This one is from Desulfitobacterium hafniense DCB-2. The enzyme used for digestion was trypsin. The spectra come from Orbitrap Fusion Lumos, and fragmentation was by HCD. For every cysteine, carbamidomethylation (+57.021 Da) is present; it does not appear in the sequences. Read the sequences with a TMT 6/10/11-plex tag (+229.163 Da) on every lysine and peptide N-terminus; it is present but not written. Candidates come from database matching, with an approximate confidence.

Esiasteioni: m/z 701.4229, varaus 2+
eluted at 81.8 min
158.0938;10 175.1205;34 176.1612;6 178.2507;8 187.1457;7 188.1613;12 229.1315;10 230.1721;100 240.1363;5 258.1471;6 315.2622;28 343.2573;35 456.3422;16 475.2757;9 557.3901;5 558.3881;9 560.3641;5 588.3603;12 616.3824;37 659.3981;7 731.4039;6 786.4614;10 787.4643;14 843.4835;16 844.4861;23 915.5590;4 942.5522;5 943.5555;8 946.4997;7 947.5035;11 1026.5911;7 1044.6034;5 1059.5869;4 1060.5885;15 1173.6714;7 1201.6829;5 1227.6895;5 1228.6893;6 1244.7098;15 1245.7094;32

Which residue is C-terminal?
That is arginine (R).

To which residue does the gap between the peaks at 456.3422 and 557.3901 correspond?
The match is threonine (T): gap 101.0479, residue mass 101.0477.

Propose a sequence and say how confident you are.
LITNDGVTIAR (confidence 0.99)

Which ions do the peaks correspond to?
158.0938 → y1-NH3
175.1205 → y1
229.1315 → y2-NH3
230.1721 → whole tag
240.1363 → int(GVT-H2O)
258.1471 → int(GVT)
315.2622 → a1
343.2573 → b1
456.3422 → b2
557.3901 → b3
616.3824 → y6
731.4039 → y7
786.4614 → b5
843.4835 → b6
942.5522 → b7
946.4997 → y9
1059.5869 → y10

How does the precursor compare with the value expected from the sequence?
The calculated m/z equals 701.4168; accordingly, the error equals +8.7 ppm.

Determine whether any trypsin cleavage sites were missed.
The peptide contains none.